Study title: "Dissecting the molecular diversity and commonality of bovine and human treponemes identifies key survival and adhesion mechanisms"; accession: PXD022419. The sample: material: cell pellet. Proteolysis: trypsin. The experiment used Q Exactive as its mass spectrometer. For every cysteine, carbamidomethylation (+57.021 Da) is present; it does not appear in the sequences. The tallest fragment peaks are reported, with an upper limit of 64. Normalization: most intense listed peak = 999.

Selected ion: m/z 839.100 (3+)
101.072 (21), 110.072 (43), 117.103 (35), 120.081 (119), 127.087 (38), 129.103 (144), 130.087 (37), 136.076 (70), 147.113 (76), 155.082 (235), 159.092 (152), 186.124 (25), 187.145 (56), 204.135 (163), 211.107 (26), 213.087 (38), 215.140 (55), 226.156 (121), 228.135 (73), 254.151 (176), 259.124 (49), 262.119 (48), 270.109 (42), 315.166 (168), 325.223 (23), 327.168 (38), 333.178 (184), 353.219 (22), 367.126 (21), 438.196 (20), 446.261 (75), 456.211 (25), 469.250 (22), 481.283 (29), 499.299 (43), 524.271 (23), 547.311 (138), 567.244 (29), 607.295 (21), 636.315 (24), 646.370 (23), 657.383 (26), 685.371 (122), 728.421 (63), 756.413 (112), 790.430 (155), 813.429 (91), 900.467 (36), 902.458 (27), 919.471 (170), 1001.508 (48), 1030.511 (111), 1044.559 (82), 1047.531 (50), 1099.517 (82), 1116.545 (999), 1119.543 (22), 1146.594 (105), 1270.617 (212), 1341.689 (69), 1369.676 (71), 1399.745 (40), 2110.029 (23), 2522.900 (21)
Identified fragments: 147.113 y1+; 204.135 y2+; 333.178 y3+; 446.261 y4+; 547.311 y5+; 646.370 y6+; 790.430 y8+; 919.471 y9+; 1047.531 y10+; 524.271 y10++; 1146.594 y11+; 1399.745 y14+; 499.299 b5+; 685.371 b6+; 756.413 b7+; 813.429 b8+; 900.467 b9+; 1001.508 b10+; 1116.545 b11+; 607.295 b12++; 1270.617 b13+; 1369.676 b14+; 129.103 y1-H2O+; 130.087 y1-NH3+; 186.124 y2-H2O+; 315.166 y3-H2O+; 902.458 y9-NH3+; 1030.511 y10-NH3+; 481.283 b5-H2O+; 1099.517 b11-NH3+; 657.383 a6+; 728.421 a7+; 1341.689 a14+; 127.087 int(PG-CO); 155.082 int(PG); 187.145 int(TI-CO); 213.087 int(DP); 215.140 int(TI); 228.135 int(VQ); 254.151 int(PGV); 270.109 int(DPG); 353.219 int(PGVV); 101.072 immonium Q; 159.092 immonium W
Plausible peptides:
#1 RALGTWAGSTDPGVVQEGSVTIEGK - very high, 99%
Mods: none
Molecular formula: C108H175N31O38
Calculated mass: 2514.2714 Da
From protein: Glucose/galactose-binding lipoprotein (HMPREF9195_01199, A0AA87NS62)
Neutral mass: 2514.278 Da